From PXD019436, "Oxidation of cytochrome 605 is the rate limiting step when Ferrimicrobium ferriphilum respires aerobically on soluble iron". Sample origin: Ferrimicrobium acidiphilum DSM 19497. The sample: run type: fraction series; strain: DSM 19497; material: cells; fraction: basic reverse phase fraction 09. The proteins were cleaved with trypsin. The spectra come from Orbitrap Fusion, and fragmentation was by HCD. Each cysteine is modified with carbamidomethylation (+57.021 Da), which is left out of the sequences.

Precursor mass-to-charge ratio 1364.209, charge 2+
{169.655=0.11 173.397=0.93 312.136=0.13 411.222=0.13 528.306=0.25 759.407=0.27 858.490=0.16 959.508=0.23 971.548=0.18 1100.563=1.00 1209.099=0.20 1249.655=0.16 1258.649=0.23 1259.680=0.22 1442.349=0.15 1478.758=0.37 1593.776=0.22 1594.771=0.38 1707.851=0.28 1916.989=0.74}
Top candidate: VLVSEPDAPLLDGYDATLVDNELIR
Match confidence: 90%
Modifications: none
Elemental formula: C121H195N29O42
Calculated mass: 2726.4014 Da
Share of listed intensity explained: 60%
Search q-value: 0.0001
Species: Ferrimicrobium acidiphilum
Observed mass: 2726.403 Da
Order taken from the database: V1-E5, P6-A8, P9-L11, G13-Y14, D15-T17, L18-V19, D20-R25
Assignments:
y6	759.407
y8	971.548
y11	1258.649
y13	1478.758
y14	1593.776
y17	1916.989
y20^2	1100.563
b5	528.306
b12	1249.655
y14 isotope	1594.771